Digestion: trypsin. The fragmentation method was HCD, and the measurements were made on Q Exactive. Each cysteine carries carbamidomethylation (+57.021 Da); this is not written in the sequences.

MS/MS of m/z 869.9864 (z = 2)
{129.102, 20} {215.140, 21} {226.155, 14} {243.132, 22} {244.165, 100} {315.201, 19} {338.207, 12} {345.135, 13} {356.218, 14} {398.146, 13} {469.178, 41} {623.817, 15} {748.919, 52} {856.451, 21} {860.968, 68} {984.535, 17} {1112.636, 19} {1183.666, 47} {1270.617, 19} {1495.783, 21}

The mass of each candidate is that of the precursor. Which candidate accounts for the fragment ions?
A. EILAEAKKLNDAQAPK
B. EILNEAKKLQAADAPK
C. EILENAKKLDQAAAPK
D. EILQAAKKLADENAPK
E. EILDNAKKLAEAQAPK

A (EILAEAKKLNDAQAPK). Matched b and y ions stand at 10 for A, 6 for B, 6 for C, 6 for D and 6 for E.

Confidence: 0.99
Marked peaks:
* 244.165 = y2
* 315.201 = y3
* 856.451 = y8
* 984.535 = y9
* 1112.636 = y10
* 1183.666 = y11
* 748.919 = y14²⁺
* 243.132 = b2
* 356.218 = b3
* 1495.783 = b14
* 129.102 = y1-H2O
* 226.155 = y2-H2O
* 338.207 = b3-H2O
* 215.140 = a2
* 860.968 = p-H2O²⁺